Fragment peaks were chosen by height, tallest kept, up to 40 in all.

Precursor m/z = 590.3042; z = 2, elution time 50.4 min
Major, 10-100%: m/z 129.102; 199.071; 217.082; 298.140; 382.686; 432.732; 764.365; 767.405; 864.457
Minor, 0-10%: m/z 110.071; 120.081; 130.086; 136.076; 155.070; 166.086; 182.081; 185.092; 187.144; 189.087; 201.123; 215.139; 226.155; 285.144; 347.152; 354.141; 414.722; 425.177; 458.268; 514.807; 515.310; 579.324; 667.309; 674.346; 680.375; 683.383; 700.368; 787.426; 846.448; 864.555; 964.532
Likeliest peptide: DTVPSTARIGY
Est. probability: 0.99
Other possibilities: n/a
PTMs: none; Calculated mass: 1178.5932 Da; Explained intensity: 63%; Bonds covered: 6 of 10; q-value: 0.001; Protein match: Transmembrane protein 176B (TMEM176B, Q3YBM2); Protein positions: 52-62; Organism: Homo sapiens; Neutral mass: 1178.594 Da
Peak assignments:
* 182.081 = y1
* 579.324 = y5
* 680.375 = y6
* 767.405 = y7
* 864.457 = y8
* 432.732 = y8^2
* 217.082 = b2
* 846.448 = y8-H2O
* 199.071 = b2-H2O
* 298.140 = b3-H2O
* 189.087 = a2
* 185.092 = int(PS)
* 201.123 = int(TV)
* 136.076 = imm. Y

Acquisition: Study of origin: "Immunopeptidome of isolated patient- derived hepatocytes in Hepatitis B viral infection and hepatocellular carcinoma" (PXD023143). The sample under study is from Homo sapiens. Recorded for this sample: extract: HLA-I bound peptides (immunoprecipitation). The experiment did not involve protease digestion of the sample. Acquired on Orbitrap Fusion Lumos with HCD.